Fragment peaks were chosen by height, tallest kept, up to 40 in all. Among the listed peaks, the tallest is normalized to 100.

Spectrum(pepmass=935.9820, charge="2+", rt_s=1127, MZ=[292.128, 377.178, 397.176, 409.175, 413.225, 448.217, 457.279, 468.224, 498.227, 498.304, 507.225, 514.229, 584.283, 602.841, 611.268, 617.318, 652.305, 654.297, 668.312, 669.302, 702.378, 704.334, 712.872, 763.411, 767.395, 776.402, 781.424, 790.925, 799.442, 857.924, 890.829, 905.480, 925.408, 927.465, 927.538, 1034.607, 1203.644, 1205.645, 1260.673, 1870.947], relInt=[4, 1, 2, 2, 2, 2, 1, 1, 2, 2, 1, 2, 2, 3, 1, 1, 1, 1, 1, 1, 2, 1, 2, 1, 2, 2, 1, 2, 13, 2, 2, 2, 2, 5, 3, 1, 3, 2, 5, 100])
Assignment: GVYQYGFEKPSAIQQR (secure, 99%)
Modified residues: none
Chemical formula: C85H127N23O25
Bond coverage: 8 of 15
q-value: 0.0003
Precursor neutral mass: 1869.949 Da
Fragment matches: [(1870.947, "parent"), (799.442, "y7"), (927.465, "parent-NH3++"), (1260.673, "y11"), (1203.644, "y10"), (927.538, "y8"), (448.217, "b4"), (702.378, "y6"), (767.395, "y13-H2O++"), (413.225, "y3-H2O"), (776.402, "y13++"), (857.924, "y14++"), (668.312, "b6"), (781.424, "y7-H2O")]

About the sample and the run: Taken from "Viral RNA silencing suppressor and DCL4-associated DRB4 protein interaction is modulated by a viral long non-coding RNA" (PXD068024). The sample analysed here came from Nicotiana benthamiana. The study searches for host protein partners of the beet necrotic yellow vein virus silencing suppressor p14 in Nicotiana benthamiana leaves. Partners were captured by anti-Flag immunoprecipitation of transiently expressed Flag-p14 (against untagged p14) and by TurboID proximity labelling of TurboID-EYFP-p14 (against TurboID-EYFP), three biological replicates per construct, followed by LC-MS/MS. Conditions of this sample: material: leaf; treatment: TurboID-EYFP-p14 (bait); extract: streptavidin enrichment of biotinylated proteins; dose: 200 µM biotin; time: 40 h post-infiltration plus 6 h biotin; method: timsTOF Pro 2, DDA. The enzyme used for digestion was trypsin.